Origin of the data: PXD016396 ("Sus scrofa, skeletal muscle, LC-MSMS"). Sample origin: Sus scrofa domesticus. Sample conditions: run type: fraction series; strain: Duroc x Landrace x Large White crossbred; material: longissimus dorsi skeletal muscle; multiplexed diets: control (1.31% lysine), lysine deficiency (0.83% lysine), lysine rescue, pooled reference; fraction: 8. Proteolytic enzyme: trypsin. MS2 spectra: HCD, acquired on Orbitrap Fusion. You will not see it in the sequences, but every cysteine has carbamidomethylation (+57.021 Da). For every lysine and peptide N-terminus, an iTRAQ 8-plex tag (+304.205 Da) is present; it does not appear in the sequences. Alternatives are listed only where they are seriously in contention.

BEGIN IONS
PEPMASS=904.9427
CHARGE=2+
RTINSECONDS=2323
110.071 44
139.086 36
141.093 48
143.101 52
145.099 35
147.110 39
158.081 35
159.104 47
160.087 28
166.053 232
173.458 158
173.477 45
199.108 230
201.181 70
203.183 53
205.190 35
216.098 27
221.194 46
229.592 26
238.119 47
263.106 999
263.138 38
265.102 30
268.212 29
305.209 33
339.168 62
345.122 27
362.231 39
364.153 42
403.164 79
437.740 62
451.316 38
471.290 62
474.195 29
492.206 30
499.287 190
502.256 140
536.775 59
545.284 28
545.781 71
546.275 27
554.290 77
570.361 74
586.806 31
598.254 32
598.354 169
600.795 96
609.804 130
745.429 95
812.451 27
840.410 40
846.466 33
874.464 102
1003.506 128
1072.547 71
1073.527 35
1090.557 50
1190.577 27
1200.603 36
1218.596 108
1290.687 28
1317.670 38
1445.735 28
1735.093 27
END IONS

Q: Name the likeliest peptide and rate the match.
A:
1. GHVFEESQVAGTPM(ox) 0.95

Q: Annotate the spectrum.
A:
ion	m/z
imm(H)	110.07
y1	166.05
y2-CH4SO	199.11
SQ internal	216.10
y2	263.11
tag ion	305.21
b1	362.23
y3	364.15
y4-H2O	403.16
a2	471.29
y5-H2O	474.20
y5	492.21
b2	499.29
b7-H2O 2+	536.78
b7 2+	545.78
a3	570.36
b3	598.35
b8-H2O 2+	600.80
b8 2+	609.80
b4	745.43
b5	874.46
b6	1003.51
b7-H2O	1072.55
b7	1090.56
b8-H2O	1200.60
b8	1218.60
b9	1317.67
b11	1445.74

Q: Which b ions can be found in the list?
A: b1, b2, b3, b4, b5, b6, b7, b8, b9 and b11.